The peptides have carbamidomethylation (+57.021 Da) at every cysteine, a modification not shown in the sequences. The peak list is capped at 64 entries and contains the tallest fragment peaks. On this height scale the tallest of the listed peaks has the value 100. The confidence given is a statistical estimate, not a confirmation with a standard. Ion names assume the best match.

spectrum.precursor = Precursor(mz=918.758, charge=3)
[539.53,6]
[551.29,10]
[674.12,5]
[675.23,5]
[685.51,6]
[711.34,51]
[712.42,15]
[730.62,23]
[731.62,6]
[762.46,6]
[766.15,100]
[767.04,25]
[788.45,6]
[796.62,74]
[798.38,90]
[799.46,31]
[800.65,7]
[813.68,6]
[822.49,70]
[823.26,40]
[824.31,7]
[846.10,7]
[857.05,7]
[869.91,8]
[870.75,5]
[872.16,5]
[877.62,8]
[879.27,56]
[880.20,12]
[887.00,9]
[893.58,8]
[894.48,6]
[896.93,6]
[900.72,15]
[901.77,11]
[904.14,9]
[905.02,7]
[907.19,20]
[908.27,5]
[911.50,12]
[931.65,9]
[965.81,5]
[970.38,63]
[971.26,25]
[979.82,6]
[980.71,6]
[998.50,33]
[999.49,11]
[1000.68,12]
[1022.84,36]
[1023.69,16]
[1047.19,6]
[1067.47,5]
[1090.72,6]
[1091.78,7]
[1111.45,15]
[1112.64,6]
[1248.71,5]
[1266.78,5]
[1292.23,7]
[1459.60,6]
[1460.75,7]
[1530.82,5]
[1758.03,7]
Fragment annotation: 551.29 [y4] | 685.51 [b7] | 711.34 [y5] | 712.42 [y5 iso1] | 730.62 [b13++] | 766.15 [b14++] | 798.38 [y6] | 799.46 [y6 iso1] | 822.49 [b15++] | 869.91 [b16-H2O++] | 879.27 [b16++] | 911.50 [y7] | 931.65 [b9] | 970.38 [b18-H2O++] | 998.50 [y8] | 999.49 [y8 iso1] | 1022.84 [b19++] | 1090.72 [y18-H2O++] | 1111.45 [y9] | 1112.64 [y9 iso1] | 1459.60 [b13] | 1530.82 [b14]
Ranked matches:
#1 LAAATEQDMNDWLALLSLSCCESR (good, 90%)
PTMs: only the fixed ones
Molecular formula: C114H184N32O41S3
Calculated monoisotopic mass: 2753.2459 Da
Matched intensity: 59%
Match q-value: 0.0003
Species: Mus musculus
Precursor neutral mass: 2753.252 Da

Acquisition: The sample was taken from Mus musculus. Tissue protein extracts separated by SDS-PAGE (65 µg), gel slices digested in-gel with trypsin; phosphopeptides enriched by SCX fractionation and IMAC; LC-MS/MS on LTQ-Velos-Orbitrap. Conditions of this sample: run type: fraction series; material: brain; extract: whole proteome, in-gel tryptic digest; fraction: 4. Proteolysis: trypsin. Fragmentation = CID. The fragment scans are low resolution (about ±0.5 m/z).